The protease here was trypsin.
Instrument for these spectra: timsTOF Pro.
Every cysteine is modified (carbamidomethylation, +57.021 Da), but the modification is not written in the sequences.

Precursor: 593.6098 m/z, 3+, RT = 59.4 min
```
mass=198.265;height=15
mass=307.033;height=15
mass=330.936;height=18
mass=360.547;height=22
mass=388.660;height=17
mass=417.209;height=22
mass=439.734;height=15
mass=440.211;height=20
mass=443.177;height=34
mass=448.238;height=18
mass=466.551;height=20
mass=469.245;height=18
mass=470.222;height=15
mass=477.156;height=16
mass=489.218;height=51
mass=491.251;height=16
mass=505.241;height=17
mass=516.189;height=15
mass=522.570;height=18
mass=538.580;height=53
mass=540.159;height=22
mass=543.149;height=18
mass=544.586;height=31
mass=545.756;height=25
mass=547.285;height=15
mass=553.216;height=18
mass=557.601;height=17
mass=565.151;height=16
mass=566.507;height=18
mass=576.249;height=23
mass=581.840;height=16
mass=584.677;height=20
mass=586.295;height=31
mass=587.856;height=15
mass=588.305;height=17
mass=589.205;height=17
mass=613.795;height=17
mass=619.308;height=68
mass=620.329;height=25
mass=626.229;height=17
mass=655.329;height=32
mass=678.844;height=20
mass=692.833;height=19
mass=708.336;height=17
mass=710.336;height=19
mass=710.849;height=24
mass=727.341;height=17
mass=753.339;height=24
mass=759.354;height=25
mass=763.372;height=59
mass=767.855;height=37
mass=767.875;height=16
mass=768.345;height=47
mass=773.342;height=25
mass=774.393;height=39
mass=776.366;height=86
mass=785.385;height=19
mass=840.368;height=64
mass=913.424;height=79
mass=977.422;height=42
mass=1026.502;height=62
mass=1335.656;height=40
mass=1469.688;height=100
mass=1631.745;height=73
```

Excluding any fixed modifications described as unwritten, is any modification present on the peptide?
Yes (oxidation on M13).

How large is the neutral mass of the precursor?
1777.808 Da, calculated as (m/z − 1.00728) × 3.

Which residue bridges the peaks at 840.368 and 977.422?
The gap is 137.054, which matches histidine (H), residue mass 137.059.

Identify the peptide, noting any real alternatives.
1. FPDTEVLHSLSCM[Oxidation]AR (confidence 99%)

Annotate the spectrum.
443.177 internal PDTE; 489.218 y8++; 544.586 y14+++; 545.756 y9++; 553.216 y4; 586.295 y10-H2O++; 613.795 b11++; 655.329 internal PDTEVL; 710.336 y12++; 753.339 y6; 759.354 y13-NH3++; 767.855 y13++; 776.366 y7-CH4SO; 840.368 y7; 913.424 y8-CH4SO; 977.422 y8; 1026.502 b9; 1631.745 y14